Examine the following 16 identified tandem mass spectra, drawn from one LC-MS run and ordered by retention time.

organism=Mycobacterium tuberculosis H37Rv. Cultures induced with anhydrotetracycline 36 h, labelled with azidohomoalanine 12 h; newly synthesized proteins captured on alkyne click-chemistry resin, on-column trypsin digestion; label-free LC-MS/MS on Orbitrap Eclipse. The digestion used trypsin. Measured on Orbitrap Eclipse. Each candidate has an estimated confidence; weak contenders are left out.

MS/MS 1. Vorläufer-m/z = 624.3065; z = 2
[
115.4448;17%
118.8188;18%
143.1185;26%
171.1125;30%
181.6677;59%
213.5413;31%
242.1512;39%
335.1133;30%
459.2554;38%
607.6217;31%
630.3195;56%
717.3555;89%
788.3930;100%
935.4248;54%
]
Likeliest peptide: VAAAM(ox)ASGGGPGTGK, 99%
Protein: Conserved protein (Rv2183c, O53517)
Protein positions: 29-43
Residues the ladder does not order: V1-A2, P11-K15
Peak identities: a2 = 143.1185, b2 = 171.1125, b3 = 242.1512, y5 = 459.2554, y8 = 630.3195, y9 = 717.3555, y10 = 788.3930, y11 = 935.4248

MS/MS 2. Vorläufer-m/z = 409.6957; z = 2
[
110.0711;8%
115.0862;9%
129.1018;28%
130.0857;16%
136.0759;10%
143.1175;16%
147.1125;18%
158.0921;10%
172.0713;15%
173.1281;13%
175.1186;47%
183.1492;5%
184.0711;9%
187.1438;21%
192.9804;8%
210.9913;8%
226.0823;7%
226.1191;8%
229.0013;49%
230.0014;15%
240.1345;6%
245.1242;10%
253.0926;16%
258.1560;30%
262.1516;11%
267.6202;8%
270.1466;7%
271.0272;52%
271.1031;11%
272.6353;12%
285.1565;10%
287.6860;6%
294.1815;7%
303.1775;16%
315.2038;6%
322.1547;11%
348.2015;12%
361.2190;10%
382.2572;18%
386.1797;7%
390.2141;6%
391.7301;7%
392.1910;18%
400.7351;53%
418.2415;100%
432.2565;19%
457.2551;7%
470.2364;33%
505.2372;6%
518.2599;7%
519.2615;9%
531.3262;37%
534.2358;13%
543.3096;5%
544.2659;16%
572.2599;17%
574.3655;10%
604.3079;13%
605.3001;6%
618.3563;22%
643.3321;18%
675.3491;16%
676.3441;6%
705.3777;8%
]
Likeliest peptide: NGIPDM(ox)R, 90%
Protein: Phenylalanine--tRNA ligase alpha subunit (pheS, P9WFU3)
Protein positions: 318-324
Residues the ladder does not order: N1-G2, P4-D5
Peak identities: y1-NH3 = 158.0921, b2 = 172.0713, y1 = 175.1186, y2-CH4SO = 258.1560, y4²⁺ = 267.6202, b3 = 285.1565, y2 = 322.1547, y4-CH4SO = 470.2364, y4 = 534.2358
Probably co-isolated: GGSSIGVSR (2+, m/z 410.22): y2 = 262.1516, y3 = 361.2190, y4 = 418.2415, y5 = 531.3262, y6 = 618.3563

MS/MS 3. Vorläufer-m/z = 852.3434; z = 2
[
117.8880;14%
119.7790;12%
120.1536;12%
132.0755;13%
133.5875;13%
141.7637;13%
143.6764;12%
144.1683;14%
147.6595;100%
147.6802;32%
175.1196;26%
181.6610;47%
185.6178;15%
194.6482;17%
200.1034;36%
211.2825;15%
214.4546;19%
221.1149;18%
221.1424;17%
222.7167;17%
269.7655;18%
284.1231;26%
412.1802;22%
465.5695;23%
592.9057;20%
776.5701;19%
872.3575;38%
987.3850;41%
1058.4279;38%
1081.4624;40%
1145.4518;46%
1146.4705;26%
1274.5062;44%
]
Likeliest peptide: ETAQESADSM(ox)DANYR, 90%
Protein: ESX-5 secretion system protein EccC5 (eccC5, P9WNA5)
Protein positions: 116-130
Residues the ladder does not order: E1-Q4, S9-Y14
Peak identities: y1 = 175.1196, b3-H2O = 284.1231, b4-H2O = 412.1802, y7 = 872.3575, y8 = 987.3850, y9 = 1058.4279, y10-CH4SO = 1081.4624, y10 = 1145.4518, y11 = 1274.5062

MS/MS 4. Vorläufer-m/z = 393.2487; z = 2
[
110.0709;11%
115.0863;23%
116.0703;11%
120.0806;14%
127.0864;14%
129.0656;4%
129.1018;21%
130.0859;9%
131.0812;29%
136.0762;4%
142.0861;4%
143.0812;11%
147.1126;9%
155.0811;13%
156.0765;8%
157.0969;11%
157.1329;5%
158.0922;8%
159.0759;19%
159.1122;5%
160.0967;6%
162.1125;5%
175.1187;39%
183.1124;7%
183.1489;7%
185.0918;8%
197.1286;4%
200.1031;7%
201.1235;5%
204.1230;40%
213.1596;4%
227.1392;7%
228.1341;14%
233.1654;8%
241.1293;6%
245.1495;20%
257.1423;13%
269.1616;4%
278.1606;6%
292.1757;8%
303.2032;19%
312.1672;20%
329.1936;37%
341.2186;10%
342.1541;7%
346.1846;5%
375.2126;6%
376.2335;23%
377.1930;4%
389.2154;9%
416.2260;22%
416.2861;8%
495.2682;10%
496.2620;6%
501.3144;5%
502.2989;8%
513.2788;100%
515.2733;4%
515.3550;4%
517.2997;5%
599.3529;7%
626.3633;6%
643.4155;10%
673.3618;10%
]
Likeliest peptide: AAGAVIVGK, 90%
Protein: Putative amidase AmiA2 (amiA2, P9WQ99)
Protein positions: 126-134
Residues the ladder does not order: V7-G8
Peak identities: a2 = 115.0863, y1-H2O = 129.1018, y1-NH3 = 130.0859, b2 = 143.0812, y1 = 147.1126, b3 = 200.1031, y3 = 303.2032, y4 = 416.2861, y5 = 515.3550, y7 = 643.4155

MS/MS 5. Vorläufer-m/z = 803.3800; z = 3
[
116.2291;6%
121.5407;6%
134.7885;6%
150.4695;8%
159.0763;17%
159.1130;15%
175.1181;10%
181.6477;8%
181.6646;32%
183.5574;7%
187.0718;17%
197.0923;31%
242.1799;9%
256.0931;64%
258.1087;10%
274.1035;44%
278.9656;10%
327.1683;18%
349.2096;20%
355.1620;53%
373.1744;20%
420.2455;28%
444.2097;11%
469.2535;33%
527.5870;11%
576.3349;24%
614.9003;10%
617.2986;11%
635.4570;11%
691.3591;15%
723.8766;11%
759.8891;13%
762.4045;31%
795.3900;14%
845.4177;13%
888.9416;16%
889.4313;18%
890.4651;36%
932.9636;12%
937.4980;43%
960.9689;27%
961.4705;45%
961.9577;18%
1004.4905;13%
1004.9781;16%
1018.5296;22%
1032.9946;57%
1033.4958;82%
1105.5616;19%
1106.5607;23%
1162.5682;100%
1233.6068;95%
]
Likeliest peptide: (ac)-TAEGSGSSTAAVASHDPSHTRPSR, 90%
Protein: Fructose-1,6-bisphosphatase class 2 (glpX, P9WN21)
Protein positions: 2-25
Residues the ladder does not order: T1-E3, G6-S7, T9-D16, P17-S23
Peak identities: y1 = 175.1181, b2-H2O = 197.0923, y8²⁺ = 469.2535, y16²⁺ = 845.4177, y17²⁺ = 888.9416, y8 = 937.4980, y19²⁺ = 960.9689, y19²⁺ M+1 = 961.4705, y20²⁺ = 1004.4905, y21²⁺ = 1032.9946, y21²⁺ M+1 = 1033.4958
Probably co-isolated: DASVAGSQQADGVATTK (2+, m/z 803.39): b2 = 187.0718, b3 = 274.1035, y3 = 349.2096, b4 = 373.1744, y4 = 420.2455, b5 = 444.2097, y6 = 576.3349, y7 = 691.3591, y8 = 762.4045, y9 = 890.4651, y12 = 1162.5682, y13 = 1233.6068

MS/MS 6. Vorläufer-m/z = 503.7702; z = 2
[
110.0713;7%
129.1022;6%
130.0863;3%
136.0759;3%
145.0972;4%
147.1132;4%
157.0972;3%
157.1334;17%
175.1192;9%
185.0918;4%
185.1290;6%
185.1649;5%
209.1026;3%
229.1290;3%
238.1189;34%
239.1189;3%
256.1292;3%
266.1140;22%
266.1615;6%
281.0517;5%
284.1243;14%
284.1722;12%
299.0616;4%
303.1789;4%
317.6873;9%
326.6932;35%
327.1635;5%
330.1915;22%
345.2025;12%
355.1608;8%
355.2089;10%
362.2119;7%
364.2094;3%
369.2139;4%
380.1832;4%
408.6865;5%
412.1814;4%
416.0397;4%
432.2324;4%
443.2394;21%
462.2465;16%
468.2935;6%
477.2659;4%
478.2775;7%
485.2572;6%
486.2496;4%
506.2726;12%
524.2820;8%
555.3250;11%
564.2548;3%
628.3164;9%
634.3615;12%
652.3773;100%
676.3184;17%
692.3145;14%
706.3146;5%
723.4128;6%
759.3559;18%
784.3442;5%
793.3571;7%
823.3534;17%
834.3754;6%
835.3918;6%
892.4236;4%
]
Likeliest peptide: (pyro)-QTAAPSIAHK, 99%
Protein: 3-methyl-2-oxobutanoate dehydrogenase subunit alpha (bkdA, P9WIS3)
Protein positions: 211-220
Residues the ladder does not order: Q1-A3
Peak identities: Imm-H = 110.0713, y1-H2O = 129.1022, y1-NH3 = 130.0863, y1 = 147.1132, IA-CO internal = 157.1334, a2 = 185.0918, IA internal = 185.1290, AH internal = 209.1026, a3 = 256.1292, b3-H2O = 266.1140, y2-H2O = 266.1615, b3 = 284.1243, y2 = 284.1722, y6-H2O²⁺ = 317.6873, y6²⁺ = 326.6932, b4 = 355.1608, y3 = 355.2089, y7²⁺ = 362.2119, APSI internal = 369.2139, y4 = 468.2935, PSIAH internal = 506.2726, y5 = 555.3250, y6-H2O = 634.3615, y6 = 652.3773, y7 = 723.4128

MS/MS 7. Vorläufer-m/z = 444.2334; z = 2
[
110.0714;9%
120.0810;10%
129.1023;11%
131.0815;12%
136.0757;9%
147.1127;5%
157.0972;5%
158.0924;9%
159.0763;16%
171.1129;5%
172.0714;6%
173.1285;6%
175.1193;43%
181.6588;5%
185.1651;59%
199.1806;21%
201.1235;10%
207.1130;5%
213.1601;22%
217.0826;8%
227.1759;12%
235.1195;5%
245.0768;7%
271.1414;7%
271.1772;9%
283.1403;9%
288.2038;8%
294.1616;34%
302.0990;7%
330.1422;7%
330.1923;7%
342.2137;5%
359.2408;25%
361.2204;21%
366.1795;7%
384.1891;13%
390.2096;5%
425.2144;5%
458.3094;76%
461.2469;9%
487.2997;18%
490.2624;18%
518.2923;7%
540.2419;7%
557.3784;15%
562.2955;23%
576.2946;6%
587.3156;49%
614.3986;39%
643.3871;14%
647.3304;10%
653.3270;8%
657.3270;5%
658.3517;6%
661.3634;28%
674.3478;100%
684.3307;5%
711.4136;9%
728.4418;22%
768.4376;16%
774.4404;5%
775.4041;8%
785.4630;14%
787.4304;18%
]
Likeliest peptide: DEGVAGLAR, 90%
Protein: ESX-1 secretion system protein EccE1 (eccE1, P9WJE9)
Protein positions: 202-210
Residues the ladder does not order: D1-E2, A5-G6, L7-A8
Peak identities: y1-NH3 = 158.0924, y1 = 175.1193, a2 = 217.0826, b2 = 245.0768, b3 = 302.0990, y3-NH3 = 342.2137, y3 = 359.2408, y5 = 487.2997, y7 = 643.3871
Probably co-isolated: TGNGVVALR (2+, m/z 443.76): b2 = 159.0763, y2 = 288.2038, b4 = 330.1422, y4 = 458.3094, y5 = 557.3784, y6 = 614.3986, y7 = 728.4418, y8 = 785.4630

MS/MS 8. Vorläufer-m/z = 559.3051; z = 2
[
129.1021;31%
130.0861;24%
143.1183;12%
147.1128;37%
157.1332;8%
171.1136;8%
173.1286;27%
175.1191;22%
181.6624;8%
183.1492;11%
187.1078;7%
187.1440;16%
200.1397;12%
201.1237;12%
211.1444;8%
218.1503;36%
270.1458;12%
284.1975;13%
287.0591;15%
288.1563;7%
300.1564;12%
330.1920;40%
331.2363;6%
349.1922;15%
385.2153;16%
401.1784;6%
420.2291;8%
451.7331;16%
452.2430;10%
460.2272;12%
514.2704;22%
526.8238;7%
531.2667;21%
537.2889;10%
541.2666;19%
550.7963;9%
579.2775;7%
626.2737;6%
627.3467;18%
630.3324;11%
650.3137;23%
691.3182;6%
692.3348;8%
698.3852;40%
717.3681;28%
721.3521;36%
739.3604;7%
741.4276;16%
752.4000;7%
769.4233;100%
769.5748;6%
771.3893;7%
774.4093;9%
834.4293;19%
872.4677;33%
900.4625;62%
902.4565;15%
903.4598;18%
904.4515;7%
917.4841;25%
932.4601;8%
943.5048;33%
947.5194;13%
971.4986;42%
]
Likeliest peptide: RDEIIAAMAK, 99%
Protein: Probable fatty acid synthase Fas (Fatty acid synthetase) (fas, P95029)
Protein positions: 713-722
Residues the ladder does not order: R1-E3
Peak identities: y1-H2O = 129.1021, y1-NH3 = 130.0861, y1 = 147.1128, y2-H2O = 200.1397, y2-NH3 = 201.1237, y2 = 218.1503, y3 = 349.1922, b7²⁺ = 385.2153, b3 = 401.1784, y4 = 420.2291, parent-NH3²⁺ = 550.7963, b5 = 627.3467, b6 = 698.3852, a7 = 741.4276, b7-NH3 = 752.4000, b7 = 769.4233, a8 = 872.4677, b8 = 900.4625, a9 = 943.5048, b9 = 971.4986

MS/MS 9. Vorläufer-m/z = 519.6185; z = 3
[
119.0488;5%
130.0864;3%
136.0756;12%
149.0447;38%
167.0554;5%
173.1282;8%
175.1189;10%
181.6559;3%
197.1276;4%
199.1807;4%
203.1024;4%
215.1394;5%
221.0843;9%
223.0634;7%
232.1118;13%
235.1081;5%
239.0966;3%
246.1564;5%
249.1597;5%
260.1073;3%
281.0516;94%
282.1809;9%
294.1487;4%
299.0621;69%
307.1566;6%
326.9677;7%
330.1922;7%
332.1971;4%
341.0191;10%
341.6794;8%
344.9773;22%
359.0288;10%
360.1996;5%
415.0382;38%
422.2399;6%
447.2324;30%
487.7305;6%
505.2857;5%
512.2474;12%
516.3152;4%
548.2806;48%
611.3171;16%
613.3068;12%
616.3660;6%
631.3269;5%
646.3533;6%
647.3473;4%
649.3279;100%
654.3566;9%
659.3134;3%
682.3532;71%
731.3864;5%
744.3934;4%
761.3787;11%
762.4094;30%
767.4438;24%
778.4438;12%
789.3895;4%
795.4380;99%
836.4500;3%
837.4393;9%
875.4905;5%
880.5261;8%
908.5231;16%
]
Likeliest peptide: RPEEVALITTSNAR, 99%
Protein: Uncharacterized metal-dependent hydrolase TatD (tatD, O08343)
Protein positions: 241-254
Residues the ladder does not order: R1-E4
Peak identities: y1 = 175.1189, IT-H2O internal = 197.1276, TT internal = 203.1024, IT internal = 215.1394, y2 = 246.1564, b6²⁺ = 341.6794, y3 = 360.1996, y4 = 447.2324, b9²⁺ = 505.2857, b4 = 512.2474, y5 = 548.2806, b5 = 611.3171, b12-H2O²⁺ = 647.3473, y6 = 649.3279, a6 = 654.3566, b6 = 682.3532, y7-H2O = 744.3934, y7 = 762.4094, a7 = 767.4438, b7 = 795.4380, y8 = 875.4905, a8 = 880.5261, b8 = 908.5231

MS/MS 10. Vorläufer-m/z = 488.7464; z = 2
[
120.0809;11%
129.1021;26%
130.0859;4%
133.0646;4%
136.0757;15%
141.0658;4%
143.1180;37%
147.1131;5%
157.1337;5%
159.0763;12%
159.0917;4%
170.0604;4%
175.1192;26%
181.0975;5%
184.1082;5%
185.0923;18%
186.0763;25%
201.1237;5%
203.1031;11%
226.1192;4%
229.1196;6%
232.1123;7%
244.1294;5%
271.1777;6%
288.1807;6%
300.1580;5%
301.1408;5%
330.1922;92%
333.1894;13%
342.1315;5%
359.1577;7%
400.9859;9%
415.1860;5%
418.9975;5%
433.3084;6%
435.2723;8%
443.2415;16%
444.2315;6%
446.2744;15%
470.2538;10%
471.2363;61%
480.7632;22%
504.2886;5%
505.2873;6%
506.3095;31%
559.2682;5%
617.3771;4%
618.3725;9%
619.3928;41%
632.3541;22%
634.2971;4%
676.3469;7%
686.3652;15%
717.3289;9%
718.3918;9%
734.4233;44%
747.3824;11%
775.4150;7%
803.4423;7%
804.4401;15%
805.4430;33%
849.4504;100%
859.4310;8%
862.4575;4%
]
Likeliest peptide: AGTDWLSAR, 90%
Protein: Uncharacterized HTH-type transcriptional regulator Rv1255c (Rv1255c, P9WMD5)
Protein positions: 2-10
Residues the ladder does not order: A1-T3, S7-A8
Peak identities: Imm-W = 159.0917, y1 = 175.1192, y3 = 333.1894, y4 = 446.2744, y5 = 632.3541, y6 = 747.3824
Probably co-isolated: KDDIAFLR (2+, m/z 489.27): b2 = 244.1294, b3 = 359.1577, y3 = 435.2723, y4 = 506.3095, y5 = 619.3928, y6 = 734.4233, y7 = 849.4504

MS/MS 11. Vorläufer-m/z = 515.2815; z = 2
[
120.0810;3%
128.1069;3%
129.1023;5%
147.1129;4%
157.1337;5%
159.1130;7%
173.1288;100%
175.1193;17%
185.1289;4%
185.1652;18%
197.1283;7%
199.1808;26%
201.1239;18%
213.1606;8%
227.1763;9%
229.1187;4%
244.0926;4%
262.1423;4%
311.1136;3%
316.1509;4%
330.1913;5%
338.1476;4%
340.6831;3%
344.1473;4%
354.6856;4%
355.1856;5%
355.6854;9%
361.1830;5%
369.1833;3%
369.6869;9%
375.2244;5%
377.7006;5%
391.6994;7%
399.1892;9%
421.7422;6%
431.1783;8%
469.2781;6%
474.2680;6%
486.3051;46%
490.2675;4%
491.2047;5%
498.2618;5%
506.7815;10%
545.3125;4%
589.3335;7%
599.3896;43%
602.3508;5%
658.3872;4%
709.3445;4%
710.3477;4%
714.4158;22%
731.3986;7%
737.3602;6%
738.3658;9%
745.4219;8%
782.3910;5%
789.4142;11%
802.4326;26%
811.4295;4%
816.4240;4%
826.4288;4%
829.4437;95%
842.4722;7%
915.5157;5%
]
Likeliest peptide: SIDDLPLTR, 99%
Protein: Possible oxidoreductase (Rv0139, P96816)
Protein positions: 45-53
Residues the ladder does not order: S1-I2, P6-T8
Peak identities: a2 = 173.1288, y1 = 175.1193, b2 = 201.1239, ID internal = 229.1187, b3 = 316.1509, IDD internal = 344.1473, b4 = 431.1783, y4-NH3 = 469.2781, y4 = 486.3051, y5 = 599.3896, y6 = 714.4158, y7-H2O = 811.4295, y7 = 829.4437
Probably co-isolated: LLAEGGLIDK (2+, m/z 514.80): y1 = 147.1129, b2 = 227.1763, y2 = 262.1423, y3 = 375.2244, y6 = 602.3508, y7 = 731.3986, y8 = 802.4326, y9 = 915.5157

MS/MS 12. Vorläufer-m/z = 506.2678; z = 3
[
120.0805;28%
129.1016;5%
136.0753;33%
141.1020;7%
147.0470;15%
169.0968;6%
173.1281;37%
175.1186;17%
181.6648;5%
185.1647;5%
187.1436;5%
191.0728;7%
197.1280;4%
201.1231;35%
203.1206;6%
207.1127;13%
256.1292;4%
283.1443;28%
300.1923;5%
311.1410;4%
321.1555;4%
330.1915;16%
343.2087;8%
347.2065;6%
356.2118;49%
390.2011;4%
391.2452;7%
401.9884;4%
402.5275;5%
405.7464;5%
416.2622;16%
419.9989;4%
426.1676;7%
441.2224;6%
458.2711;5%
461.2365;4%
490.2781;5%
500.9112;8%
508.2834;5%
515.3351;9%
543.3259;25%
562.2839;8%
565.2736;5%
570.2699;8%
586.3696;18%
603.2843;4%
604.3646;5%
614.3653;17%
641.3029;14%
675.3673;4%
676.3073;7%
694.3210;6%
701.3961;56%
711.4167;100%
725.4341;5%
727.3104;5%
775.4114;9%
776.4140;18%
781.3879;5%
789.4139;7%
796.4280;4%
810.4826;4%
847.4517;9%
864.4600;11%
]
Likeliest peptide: LQTQLEEITAADGK, 90%
Protein: Probable reductase (Rv1869c, P95146)
Protein positions: 207-220
Residues the ladder does not order: L1-E7, A11-K14
Peak identities: y1-H2O = 129.1016, y4 = 390.2011, y5 = 461.2365, y6 = 562.2839, y7 = 675.3673
Probably co-isolated: SLVPASLPAR (2+, m/z 505.80): y1 = 175.1186, b2 = 201.1231, b3 = 300.1923, y3 = 343.2087, y5 = 543.3259, y6 = 614.3653, y7 = 711.4167, y8 = 810.4826

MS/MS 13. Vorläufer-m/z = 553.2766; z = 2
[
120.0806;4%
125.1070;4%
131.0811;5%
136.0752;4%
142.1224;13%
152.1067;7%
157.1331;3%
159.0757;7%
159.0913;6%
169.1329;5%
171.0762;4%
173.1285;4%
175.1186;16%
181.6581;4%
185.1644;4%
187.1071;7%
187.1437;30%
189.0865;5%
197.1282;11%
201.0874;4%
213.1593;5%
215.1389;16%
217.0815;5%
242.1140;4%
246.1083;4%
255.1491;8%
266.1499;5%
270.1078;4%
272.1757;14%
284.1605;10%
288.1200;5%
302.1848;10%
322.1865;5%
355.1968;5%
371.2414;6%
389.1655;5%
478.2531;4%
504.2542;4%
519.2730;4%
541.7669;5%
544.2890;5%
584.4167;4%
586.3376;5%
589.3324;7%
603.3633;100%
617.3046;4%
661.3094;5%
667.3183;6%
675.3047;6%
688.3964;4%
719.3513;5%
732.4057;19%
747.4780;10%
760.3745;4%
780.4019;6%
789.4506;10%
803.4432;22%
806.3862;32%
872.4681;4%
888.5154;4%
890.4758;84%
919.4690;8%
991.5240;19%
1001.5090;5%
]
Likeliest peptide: WLSAEAMAAR, 90%
Protein: Glucanase (celA1, Q79G13)
Protein positions: 250-259
Residues the ladder does not order: A4-E5, A6-A9
Peak identities: Imm-W = 159.0913, y1 = 175.1186, a2 = 272.1757, y5 = 519.2730, y7 = 719.3513, y8 = 806.3862, y9 = 919.4690
Probably co-isolated: LTSAEPALFR (2+, m/z 552.81): b2 = 215.1389, y2 = 322.1865, y5 = 603.3633, y6 = 732.4057, y7 = 803.4432, y8 = 890.4758, y9 = 991.5240

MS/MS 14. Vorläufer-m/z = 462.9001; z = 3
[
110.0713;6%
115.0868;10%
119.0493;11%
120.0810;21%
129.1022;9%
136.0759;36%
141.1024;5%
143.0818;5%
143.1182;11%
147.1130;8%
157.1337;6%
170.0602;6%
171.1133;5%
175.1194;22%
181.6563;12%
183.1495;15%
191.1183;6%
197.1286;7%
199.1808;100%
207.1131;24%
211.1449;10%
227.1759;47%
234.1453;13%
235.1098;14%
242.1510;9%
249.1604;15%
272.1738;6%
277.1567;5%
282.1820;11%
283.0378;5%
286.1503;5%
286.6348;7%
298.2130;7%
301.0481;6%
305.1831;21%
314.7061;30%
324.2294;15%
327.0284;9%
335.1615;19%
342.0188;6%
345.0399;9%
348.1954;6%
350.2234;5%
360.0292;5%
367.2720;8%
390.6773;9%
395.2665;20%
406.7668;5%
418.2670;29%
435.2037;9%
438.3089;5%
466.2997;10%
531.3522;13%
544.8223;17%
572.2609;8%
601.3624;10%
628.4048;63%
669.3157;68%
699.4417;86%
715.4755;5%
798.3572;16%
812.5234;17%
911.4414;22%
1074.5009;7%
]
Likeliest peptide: AAVAYLEPHMER, 99%
Protein: Methionine synthase (metH, O33259)
Protein positions: 711-722
Residues the ladder does not order: M10-E11
Peak identities: Imm-H = 110.0713, a2 = 115.0868, Imm-Y = 136.0759, b2 = 143.0818, y1 = 175.1194, b3 = 242.1510, y2-H2O = 286.1503, y4²⁺ = 286.6348, y5²⁺ = 335.1615, AYL internal = 348.1954, y6-H2O²⁺ = 390.6773, y3 = 435.2037, y4 = 572.2609, y5 = 669.3157, y6 = 798.3572, y7 = 911.4414, y8 = 1074.5009
Probably co-isolated: LLAPILASK (2+, m/z 463.31): y1 = 147.1130, b2 = 227.1759, y2 = 234.1453, b3 = 298.2130, y3 = 305.1831, b4 = 395.2665, y4 = 418.2670, y5 = 531.3522, y6 = 628.4048, y7 = 699.4417, y8 = 812.5234

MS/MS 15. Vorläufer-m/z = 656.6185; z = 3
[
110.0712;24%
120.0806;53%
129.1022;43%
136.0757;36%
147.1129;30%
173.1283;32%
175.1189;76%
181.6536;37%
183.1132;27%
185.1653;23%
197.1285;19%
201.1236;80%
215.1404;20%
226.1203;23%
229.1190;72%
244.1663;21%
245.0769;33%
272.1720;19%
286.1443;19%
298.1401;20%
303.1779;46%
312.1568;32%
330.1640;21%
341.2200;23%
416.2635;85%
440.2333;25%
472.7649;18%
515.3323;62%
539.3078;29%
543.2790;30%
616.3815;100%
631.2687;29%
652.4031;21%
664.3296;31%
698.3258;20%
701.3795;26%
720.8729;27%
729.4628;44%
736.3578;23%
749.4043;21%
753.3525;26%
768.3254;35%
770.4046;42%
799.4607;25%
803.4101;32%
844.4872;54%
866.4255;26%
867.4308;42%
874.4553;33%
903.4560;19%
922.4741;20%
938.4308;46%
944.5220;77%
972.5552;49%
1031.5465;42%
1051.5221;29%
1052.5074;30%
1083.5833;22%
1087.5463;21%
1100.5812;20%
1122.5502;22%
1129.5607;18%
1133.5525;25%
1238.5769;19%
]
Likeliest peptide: (pyro)-QADEFTC(cam)SSC(cam)FLVQHR, 90%
Protein: dUTPase (Rv2699c, I6YA17)
Protein positions: 67-82
Residues the ladder does not order: Q1-C7, S8-C10, F11-L12, Q14-H15
Peak identities: Imm-H = 110.0712, Imm-F = 120.0806, y1 = 175.1189, y3 = 440.2333, y4 = 539.3078, y6 = 799.4607, y9 = 1133.5525
Probably co-isolated: IDGTHQTLQGADLTVIGAR (3+, m/z 656.02): b2 = 229.1190, y3 = 303.1779, y4 = 416.2635, y5 = 515.3323, y6 = 616.3815, y7 = 729.4628, b7 = 753.3525, y8 = 844.4872, b10 = 1051.5221, b11 = 1122.5502

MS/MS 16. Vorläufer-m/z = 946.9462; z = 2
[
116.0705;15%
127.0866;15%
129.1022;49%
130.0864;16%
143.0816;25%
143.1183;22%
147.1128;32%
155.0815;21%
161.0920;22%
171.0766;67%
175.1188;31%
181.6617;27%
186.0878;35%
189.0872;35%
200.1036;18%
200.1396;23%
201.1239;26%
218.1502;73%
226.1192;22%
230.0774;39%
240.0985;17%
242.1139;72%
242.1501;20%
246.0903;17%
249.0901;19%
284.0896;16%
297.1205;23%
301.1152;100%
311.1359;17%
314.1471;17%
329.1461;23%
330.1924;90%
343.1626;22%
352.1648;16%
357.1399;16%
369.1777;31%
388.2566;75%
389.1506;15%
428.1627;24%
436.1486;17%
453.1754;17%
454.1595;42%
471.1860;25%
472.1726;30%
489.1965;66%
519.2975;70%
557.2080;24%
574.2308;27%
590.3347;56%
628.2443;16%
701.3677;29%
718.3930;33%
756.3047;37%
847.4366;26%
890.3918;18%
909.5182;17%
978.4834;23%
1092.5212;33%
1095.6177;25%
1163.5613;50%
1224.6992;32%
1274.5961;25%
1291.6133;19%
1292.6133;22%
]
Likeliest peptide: STANDIQANMEQAMGIAK, 99%
Protein: ESAT-6-like protein EsxD (esxD, O05453)
Protein positions: 14-31
Residues the ladder does not order: S1-T2, A3-D5, G15-I16
Peak identities: y1-H2O = 129.1022, y1-NH3 = 130.0864, y1 = 147.1128, a2 = 161.0920, b2-H2O = 171.0766, AN internal = 186.0878, b2 = 189.0872, QA internal = 200.1036, y2-H2O = 200.1396, y2-NH3 = 201.1239, y2 = 218.1502, ND internal = 230.0774, b3-H2O = 242.1139, IQ internal = 242.1501, NM internal = 246.0903, AND internal = 301.1152, EQA-H2O internal = 311.1359, QAN internal = 314.1471, EQA internal = 329.1461, NDI internal = 343.1626, b4-NH3 = 357.1399, y4 = 388.2566, MEQ internal = 389.1506, b5-H2O = 471.1860, b5-NH3 = 472.1726, b5 = 489.1965, y5 = 519.2975, y6 = 590.3347, y7-NH3 = 701.3677, y7 = 718.3930, y8 = 847.4366, y9 = 978.4834, y10 = 1092.5212, y11 = 1163.5613, y12-NH3 = 1274.5961, y12 = 1291.6133, y12 M+1 = 1292.6133